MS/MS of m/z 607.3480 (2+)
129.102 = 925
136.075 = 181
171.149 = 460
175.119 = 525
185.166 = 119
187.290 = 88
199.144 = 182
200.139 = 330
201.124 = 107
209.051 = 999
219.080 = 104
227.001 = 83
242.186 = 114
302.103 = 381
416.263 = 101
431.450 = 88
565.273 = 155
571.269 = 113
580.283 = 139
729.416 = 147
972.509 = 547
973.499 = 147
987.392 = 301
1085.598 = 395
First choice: KINELAEQLR
ID confidence: secure
Alternatives: none in contention
Modified residues: none
Monoisotopic mass: 1212.6826 Da
Mass error: -1.0 ppm
Share of listed intensity explained: 27%
Bonds covered: 5 of 9
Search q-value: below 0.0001
Source protein: Probable cell division protein WhiA (whiA, A0A3Q8CBM3)
Residues whose order the peaks leave open: N3-E4, L5-E7, Q8-L9
Fragment ions:
175.119 → y1
242.186 → b2
416.263 → y3
729.416 → y6
972.509 → y8
1085.598 → y9

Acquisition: Experimental condition: organism: Liquorilactobacillus hordei; strain: TMW 1.1822; material: whole culture cells; treatment: none (single culture); time: 10 hour; medium: water kefir medium. The digestion used trypsin. Instrument: Q Exactive HF, HCD.